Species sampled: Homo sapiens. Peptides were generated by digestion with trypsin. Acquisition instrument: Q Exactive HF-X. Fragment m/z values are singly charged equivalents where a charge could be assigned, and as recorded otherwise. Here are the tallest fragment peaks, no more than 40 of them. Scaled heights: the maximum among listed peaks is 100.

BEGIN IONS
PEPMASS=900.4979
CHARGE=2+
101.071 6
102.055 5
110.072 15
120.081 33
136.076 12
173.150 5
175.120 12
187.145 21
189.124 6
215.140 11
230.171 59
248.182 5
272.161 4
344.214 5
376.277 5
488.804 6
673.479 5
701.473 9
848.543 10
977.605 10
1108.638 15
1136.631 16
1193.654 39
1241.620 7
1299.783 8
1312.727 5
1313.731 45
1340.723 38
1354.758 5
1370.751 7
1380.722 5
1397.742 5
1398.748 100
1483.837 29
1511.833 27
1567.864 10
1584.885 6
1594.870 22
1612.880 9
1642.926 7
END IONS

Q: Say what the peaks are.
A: 189.124 = y_2 +IG, 344.214 = b_1 +(tmt)-N, 701.473 = b_2 +K(tmt), 848.543 = b_3 +F, 1136.631 = b_5 +QC(cam), 1193.654 = b_6 +G, 1340.723 = b_7 +F, 1397.742 = b_8 +G, 272.161 = y_3-H2O, 1380.722 = b_8-NH3, 673.479 = a_2, 1108.638 = a_5, 1312.727 = a_7, 101.071 = Q immonium, 120.081 = F immonium, 230.171 = tag ion

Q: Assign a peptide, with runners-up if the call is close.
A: (tmt)-NK(tmt)FQC(cam)GFGLTIG
Certainty: confident, 99%
Close rivals: none found